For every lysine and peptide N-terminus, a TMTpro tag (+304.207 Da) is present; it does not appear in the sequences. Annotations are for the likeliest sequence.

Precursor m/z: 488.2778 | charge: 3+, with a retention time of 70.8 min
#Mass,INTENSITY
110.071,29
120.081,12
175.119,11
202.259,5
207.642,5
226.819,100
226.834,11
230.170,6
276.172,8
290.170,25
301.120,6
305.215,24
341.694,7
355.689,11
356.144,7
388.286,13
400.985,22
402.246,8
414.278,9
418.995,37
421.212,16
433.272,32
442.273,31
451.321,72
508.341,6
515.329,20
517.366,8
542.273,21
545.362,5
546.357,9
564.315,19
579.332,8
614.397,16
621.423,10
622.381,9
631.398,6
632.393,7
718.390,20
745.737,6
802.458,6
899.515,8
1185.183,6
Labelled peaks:
y1: 175.12
y3: 402.25
y4: 515.33
y5: 614.40
y7: 802.46
y8: 899.52
b1: 433.27
b2: 564.32
b4: 718.39
intact tag: 305.22
Candidates, best first: {"QMPGMVLINR": "99%"}
PTMs: only the fixed ones
Theoretical neutral mass: 1461.8121 Da
Error: -0.3 ppm
Matched intensity: 23%
Cleavages seen: 8 of 9
Measured neutral mass: 1461.812 Da

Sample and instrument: Enzyme used for proteolysis: trypsin. Acquired on Orbitrap Fusion Lumos.